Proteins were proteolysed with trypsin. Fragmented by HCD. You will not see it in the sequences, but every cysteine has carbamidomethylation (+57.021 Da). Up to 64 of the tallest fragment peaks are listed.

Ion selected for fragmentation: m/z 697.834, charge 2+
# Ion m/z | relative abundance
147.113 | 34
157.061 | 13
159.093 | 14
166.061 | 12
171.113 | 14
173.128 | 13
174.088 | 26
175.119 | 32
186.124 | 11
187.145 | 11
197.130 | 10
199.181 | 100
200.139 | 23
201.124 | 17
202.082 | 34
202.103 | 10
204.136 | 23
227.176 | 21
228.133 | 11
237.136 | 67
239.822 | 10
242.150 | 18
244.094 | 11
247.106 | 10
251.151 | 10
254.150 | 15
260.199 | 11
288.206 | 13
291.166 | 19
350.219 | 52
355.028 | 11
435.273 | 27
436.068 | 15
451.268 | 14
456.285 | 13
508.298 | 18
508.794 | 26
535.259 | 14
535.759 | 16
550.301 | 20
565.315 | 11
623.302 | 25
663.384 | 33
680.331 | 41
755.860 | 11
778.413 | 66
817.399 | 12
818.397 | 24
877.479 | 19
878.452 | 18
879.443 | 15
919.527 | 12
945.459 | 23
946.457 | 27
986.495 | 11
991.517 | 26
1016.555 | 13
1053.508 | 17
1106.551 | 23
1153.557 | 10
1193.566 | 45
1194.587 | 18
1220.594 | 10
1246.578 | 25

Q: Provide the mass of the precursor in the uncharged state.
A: It is 1393.653 Da, since (m/z − 1.00728) × 2 gives that value.

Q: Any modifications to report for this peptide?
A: No, nothing to report.

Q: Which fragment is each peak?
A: 175.119 -> y1+ +R, 288.206 -> y2+ +I, 435.273 -> y3+ +F, 550.301 -> y4+ +D, 663.384 -> y5+ +L, 778.413 -> y6+ +D, 877.479 -> y7+ +V, 991.517 -> y8+ +N, 1106.551 -> y9+ +D, 1193.566 -> y10+ +S, 202.082 -> b2+ +NS, 174.088 -> a2+

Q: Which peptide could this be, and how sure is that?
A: NSSDNVDLDFIR (0.99)

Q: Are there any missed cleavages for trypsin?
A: None were missed.

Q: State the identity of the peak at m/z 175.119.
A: m/z 175.119: y1+, the last residue (R), charge 1+.

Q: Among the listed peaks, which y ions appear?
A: y1, y2, y3, y4, y5, y6, y7, y8, y9 and y10.